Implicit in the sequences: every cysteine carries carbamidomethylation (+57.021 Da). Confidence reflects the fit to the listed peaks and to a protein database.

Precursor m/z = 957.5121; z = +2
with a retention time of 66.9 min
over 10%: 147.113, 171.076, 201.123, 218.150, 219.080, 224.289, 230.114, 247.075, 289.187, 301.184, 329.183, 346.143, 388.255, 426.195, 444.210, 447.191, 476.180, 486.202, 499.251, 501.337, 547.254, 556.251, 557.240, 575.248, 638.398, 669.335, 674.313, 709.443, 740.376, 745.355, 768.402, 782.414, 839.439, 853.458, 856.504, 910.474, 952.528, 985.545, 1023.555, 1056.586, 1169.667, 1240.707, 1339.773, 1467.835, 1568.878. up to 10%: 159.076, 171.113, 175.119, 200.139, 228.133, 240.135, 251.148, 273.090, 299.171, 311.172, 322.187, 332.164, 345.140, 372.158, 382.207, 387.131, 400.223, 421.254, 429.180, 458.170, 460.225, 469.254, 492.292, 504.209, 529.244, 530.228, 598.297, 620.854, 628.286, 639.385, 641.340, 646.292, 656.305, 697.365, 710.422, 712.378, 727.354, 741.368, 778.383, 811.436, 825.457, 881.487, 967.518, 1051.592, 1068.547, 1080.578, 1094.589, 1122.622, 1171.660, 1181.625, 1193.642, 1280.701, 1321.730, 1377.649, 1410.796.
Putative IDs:
* DMVTGAVALAEFAHIVAAK - 99%
Modifications: none | Precursor error: +0.8 ppm | Matched intensity: 60% | Backbone bonds with an ion: 16 of 18 | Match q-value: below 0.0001 | Source protein: Fructose-bisphosphate aldolase (fbaA, A0ABY6I8X1) | Species: Streptomyces peucetius | Precursor neutral mass: 1913.010 Da | Order not fixed by the main ion series: D1-M2, F12-A13
Labelled peaks: b_2 (247.08), y_12 (1240.71), y_10 (1056.59), a_2 (219.08), b_6 (575.25), y_11 (1169.67), y_13 (1339.77), y_9 (985.55), b_3 (346.14), y_15 (1467.84), y_6 (638.40), b_6-H2O (557.24), y_3 (289.19), y_4 (388.26), int TGA (230.11), y_16 (1568.88), y_2-NH3 (201.12), int VTGA (329.18), y_8 (856.50), y_2 (218.15), b_7 (674.31), y_5 (501.34), b_5-H2O (486.20), b_8 (745.36), a_6 (547.25), b_4 (447.19), y_1 (147.11), int TG (159.08), b_5 (504.21), b_4-H2O (429.18), int GAV (228.13), int AV (171.11), b_7-H2O (656.31), int FAHI (469.25), int HI (251.15), int GAVA (299.17), y_2-H2O (200.14), int MVT (332.16), int AHI (322.19), int AHIV (421.25), y_12²⁺ (620.85)

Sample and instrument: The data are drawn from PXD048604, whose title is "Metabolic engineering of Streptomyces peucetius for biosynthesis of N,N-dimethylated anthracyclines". Species sampled: Streptomyces peucetius subsp. caesius. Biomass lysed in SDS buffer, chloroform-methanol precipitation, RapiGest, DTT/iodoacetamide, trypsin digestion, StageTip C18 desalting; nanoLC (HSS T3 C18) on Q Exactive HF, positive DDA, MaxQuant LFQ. Peptides were generated by digestion with trypsin. Instrument and fragmentation method: Q Exactive HF, HCD.